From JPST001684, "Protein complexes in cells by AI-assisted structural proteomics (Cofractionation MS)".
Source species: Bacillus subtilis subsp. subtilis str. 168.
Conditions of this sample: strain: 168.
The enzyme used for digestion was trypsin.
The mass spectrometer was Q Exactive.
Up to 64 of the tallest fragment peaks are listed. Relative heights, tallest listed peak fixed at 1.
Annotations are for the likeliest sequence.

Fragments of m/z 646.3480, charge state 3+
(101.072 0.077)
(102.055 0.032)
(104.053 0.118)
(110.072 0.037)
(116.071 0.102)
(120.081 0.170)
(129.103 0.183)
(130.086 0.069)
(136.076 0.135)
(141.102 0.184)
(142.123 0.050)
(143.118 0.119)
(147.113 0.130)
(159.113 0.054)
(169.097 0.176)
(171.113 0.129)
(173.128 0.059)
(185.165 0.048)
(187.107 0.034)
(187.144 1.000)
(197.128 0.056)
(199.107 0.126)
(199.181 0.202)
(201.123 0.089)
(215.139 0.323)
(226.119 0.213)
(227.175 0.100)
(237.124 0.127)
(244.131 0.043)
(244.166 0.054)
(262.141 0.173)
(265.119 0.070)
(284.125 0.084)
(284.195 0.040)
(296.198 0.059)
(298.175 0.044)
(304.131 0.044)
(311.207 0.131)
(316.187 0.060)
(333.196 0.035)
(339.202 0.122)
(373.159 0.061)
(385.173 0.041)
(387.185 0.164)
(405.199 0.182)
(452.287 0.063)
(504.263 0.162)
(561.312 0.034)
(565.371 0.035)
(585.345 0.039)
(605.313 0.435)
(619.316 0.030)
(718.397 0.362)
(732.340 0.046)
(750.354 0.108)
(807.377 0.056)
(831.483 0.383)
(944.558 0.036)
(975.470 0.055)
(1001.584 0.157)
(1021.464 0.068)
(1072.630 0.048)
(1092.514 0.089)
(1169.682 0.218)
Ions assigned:
147.113 y1
262.141 y2
405.199 y3
504.263 y4
605.313 y5
718.397 y6
831.483 y7
944.558 y8
1001.584 y9
1072.630 y10
1169.682 y11
585.345 y11^2
215.139 b2
316.187 b3
129.103 y1-H2O
130.086 y1-NH3
244.131 y2-H2O
387.185 y3-H2O
197.128 b2-H2O
298.175 b3-H2O
619.316 b6-H2O
750.354 b7-H2O
975.470 b10-H2O
187.144 a2
141.102 internal-PA-CO
143.118 internal-GI-CO
169.097 internal-PA
171.113 internal-GI
173.128 internal-TV-CO
199.181 internal-IL-CO
201.123 internal-TV
226.119 internal-PAG
227.175 internal-IL
237.124 internal-TY-CO
265.119 internal-TY
284.195 internal-GIL
339.202 internal-PAGI
452.287 internal-PAGIL
565.371 internal-PAGILL
104.053 imm M
136.076 imm Y
Candidate: TITYTGMPAGILLTVE(+14.02)DK
Probability correct: 90%
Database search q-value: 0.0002; From protein: UPF0173 metal-dependent hydrolase YtkL (ytkL, Q795U4); Residues: 119-136; Species: Bacillus subtilis